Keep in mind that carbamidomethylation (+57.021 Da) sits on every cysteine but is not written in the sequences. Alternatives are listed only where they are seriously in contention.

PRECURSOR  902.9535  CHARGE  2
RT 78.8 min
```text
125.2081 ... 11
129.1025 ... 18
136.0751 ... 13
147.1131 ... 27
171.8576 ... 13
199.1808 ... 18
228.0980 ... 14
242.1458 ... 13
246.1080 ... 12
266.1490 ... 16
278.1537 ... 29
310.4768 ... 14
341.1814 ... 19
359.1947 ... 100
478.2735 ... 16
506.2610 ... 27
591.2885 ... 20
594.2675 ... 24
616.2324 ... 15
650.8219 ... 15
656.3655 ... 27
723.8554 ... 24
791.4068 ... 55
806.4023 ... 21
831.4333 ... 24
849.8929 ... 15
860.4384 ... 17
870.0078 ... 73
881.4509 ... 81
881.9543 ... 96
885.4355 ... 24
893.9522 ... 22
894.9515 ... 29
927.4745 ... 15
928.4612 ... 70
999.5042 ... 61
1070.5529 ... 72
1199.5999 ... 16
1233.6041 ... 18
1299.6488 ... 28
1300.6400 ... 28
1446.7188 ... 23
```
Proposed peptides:
  [Carbamyl]-TTLFTQAAHGGQASLMK (almost certain, 99%)
Formula: C77H125N23O25S | Bond coverage: 10 of 16 | Residues the ladder does not order: T1-T2, T5-Q6, G10-A13, S14-L15
Fragment ions: [(129.1025, "y1-H2O"), (147.1131, "y1"), (228.0980, "b2-H2O"), (246.1080, "b2"), (278.1537, "y2"), (341.1814, "b3-H2O"), (359.1947, "b3"), (478.2735, "y4"), (506.2610, "b4"), (591.2885, "y12-NH3^2+"), (723.8554, "y14^2+"), (791.4068, "y8"), (806.4023, "b7"), (893.9522, "precursor-H2O^2+"), (928.4612, "y9"), (999.5042, "y10"), (1070.5529, "y11"), (1299.6488, "y13"), (1446.7188, "y14")]

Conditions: The biological source of the sample is Homo sapiens. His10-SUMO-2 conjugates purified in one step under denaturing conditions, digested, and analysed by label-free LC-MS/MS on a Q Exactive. Recorded for this sample: strain: U2OS; treatment: hydroxyurea; time: 2 h; extract: His10-SUMO-2 conjugate purification (denaturing). Proteolysis: trypsin. MS/MS fragmentation: HCD.